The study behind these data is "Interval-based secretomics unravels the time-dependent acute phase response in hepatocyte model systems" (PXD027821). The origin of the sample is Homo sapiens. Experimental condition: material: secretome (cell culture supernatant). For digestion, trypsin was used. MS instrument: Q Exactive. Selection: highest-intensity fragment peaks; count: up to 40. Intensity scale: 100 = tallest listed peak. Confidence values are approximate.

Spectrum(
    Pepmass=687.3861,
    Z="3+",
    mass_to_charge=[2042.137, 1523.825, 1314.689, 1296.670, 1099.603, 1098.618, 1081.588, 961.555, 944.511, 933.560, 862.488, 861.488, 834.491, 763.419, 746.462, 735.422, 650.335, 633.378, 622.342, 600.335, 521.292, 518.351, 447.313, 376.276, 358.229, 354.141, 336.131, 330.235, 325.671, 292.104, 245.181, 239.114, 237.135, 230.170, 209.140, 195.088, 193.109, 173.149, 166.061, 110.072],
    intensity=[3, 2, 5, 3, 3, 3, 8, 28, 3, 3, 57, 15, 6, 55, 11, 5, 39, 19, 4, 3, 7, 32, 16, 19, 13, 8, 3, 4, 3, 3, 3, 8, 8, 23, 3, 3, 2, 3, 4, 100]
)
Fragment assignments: immonium H (110.072), int(VH-CO) (209.140), cleaved tag (230.170), int(VH) (237.135), int(HT) (239.114), a1 (330.235), int(HTD-H2O) (336.131), int(HTD) (354.141), b1 (358.229), y1 (376.276), y2 (447.313), y3 (518.351), b2 (521.292), b8++ (600.335), a3 (622.342), y4 (633.378), b3 (650.335), a4 (735.422), y5 (746.462), b4 (763.419), a5 (834.491), y6 (861.488), b5 (862.488), a6 (933.560), b6 (961.555), b7-NH3 (1081.588), b7 (1098.618), y8 (1099.603), b9-H2O (1296.670), b9 (1314.689)
Interpretation: (tmt)-QYELVVHTDIDAAK(tmt) - secure, 99%
PTMs: a TMT 6/10/11-plex tag on the N-terminus and a TMT 6/10/11-plex tag on K14; Formula: C87[13C]8H152N20[15N]2O28; Calculated monoisotopic mass: 2059.1356 Da; Bond coverage: 13 of 13; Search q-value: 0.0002; Neutral mass: 2059.136 Da; Stretches of unproven order: none